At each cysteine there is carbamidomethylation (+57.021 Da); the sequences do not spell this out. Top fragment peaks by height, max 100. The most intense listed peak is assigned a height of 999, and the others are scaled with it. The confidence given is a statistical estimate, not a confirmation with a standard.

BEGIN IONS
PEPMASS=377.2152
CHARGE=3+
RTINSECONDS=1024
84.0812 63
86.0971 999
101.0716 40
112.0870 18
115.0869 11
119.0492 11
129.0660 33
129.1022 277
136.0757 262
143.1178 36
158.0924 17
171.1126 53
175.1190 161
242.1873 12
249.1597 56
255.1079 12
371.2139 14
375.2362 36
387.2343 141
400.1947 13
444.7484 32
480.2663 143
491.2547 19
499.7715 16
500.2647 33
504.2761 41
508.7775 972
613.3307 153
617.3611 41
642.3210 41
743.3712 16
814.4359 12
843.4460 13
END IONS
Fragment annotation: y1+ = 175.1190, y3+ = 375.2362, y4+ = 504.2761, y5+ = 617.3611, y6++ = 387.2343, y7++ = 444.7484, y8++ = 480.2663, y9++ = 508.7775, b2+ = 171.1126, y1-NH3+ = 158.0924, y9-H2O++ = 499.7715, y9-NH3++ = 500.2647, a2+ = 143.1178, parent-H2O+++ = 371.2139, internal GA-CO = 101.0716, internal GA = 129.0660, internal GADR = 400.1947, immonium L/I = 86.0971, immonium R-NH3 = 112.0870
Candidates, best first:
#1 LGADRIETVR [0.99]
Elemental formula: C47H84N16O16 | Theoretical neutral mass: 1128.6251 Da | Precursor error: -1.2 ppm | Backbone bonds with an ion: 8 of 9 | Protein: Two-component response regulator (CCNA_02854, A0A0H3CBM5) | Location: 201-210 | Species: Caulobacter vibrioides | Order taken from the database: T8-V9

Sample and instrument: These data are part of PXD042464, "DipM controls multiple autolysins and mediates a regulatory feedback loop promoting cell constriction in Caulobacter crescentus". Species of origin: Caulobacter vibrioides. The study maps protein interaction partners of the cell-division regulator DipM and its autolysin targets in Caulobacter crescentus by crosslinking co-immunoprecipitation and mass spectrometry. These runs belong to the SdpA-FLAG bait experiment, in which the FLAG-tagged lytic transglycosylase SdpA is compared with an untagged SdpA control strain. Sample details: strain: NA1000 derivative; material: cells; extract: anti-FLAG co-immunoprecipitation after formaldehyde crosslinking. The peptides come from proteins digested with trypsin. Spectra were acquired by HCD fragmentation; the instrument was Q Exactive Plus.